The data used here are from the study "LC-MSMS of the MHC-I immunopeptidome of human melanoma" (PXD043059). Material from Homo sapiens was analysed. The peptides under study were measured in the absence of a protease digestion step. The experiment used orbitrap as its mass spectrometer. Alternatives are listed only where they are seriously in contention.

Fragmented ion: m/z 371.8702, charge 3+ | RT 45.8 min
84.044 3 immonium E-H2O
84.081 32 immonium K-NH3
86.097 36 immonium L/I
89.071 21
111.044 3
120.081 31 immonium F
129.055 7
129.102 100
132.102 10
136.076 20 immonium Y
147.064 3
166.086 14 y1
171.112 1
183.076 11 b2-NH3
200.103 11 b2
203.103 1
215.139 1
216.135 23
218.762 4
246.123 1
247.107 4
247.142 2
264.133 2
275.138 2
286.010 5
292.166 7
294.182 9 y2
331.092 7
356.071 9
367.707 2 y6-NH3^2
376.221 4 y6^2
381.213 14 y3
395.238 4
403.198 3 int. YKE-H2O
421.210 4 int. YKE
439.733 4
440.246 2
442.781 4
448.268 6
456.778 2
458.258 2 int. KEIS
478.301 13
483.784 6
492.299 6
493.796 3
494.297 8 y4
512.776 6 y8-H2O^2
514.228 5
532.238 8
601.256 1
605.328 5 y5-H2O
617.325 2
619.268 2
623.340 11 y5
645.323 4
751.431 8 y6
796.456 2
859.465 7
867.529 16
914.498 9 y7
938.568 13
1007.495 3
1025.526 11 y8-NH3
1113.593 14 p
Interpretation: AQYKEISKF (prob. 0.99)
PTMs: none
Calculated mass: 1112.5866 Da
Mass error: +1.9 ppm
Explained intensity: 45%
Bond coverage: 7 of 8
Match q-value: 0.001